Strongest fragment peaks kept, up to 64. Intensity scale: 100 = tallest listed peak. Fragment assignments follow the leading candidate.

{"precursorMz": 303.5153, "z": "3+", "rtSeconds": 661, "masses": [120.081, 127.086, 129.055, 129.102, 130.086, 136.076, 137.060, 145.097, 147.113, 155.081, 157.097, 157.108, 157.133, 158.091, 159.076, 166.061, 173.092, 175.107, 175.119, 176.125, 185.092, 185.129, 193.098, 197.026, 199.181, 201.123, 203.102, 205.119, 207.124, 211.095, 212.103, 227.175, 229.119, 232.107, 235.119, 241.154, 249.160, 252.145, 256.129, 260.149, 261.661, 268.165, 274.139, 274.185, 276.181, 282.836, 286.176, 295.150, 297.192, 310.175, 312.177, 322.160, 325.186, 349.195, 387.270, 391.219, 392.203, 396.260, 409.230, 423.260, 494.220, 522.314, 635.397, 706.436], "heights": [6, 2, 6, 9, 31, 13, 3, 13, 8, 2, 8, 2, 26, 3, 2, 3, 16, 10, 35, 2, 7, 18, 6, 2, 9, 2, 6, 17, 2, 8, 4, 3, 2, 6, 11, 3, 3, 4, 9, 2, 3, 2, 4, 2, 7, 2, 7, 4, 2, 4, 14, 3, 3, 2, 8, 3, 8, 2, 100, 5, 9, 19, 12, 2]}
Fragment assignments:
* 175.12 = y1
* 312.18 = y2
* 409.23 = y3
* 205.12 = y3 2+
* 522.31 = y4
* 261.66 = y4 2+
* 635.40 = y5
* 706.44 = y6
* 203.10 = b2
* 274.14 = b3
* 157.11 = y1-H2O
* 158.09 = y1-NH3
* 295.15 = y2-NH3
* 391.22 = y3-H2O
* 392.20 = y3-NH3
* 185.09 = b2-H2O
* 256.13 = b3-H2O
* 175.11 = a2
* 145.10 = int TA-CO
* 155.08 = int TA-H2O
* 157.13 = int AL-CO
* 173.09 = int TA
* 185.13 = int AL
* 199.18 = int LI-CO
* 207.12 = int PH-CO
* 227.18 = int LI
* 235.12 = int PH
* 268.17 = int TAL-H2O
* 286.18 = int TAL
* 176.13 = y1 iso1
Candidate sequences:
1) TTALIPHR	99%
Modified residues: none
Formula: C40H69N13O11
Mass error: +0.1 ppm
Intensity explained: 67%
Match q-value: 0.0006
Source protein: Centrosomal protein of 72 kDa (Cep72, Q9D3R3)
Location: 629-636
Taxon: Mus musculus
Measured neutral mass: 907.524 Da
Order not shown by the fragments: none

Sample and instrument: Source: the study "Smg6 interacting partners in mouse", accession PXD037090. The analysed material came from Mus musculus. Experimental condition: material: testis lysate; treatment: immunoprecipitation with anti-SMG7. Peptides were generated by digestion with trypsin. Instrument used: LTQ Orbitrap Elite. Fragmentation used: HCD.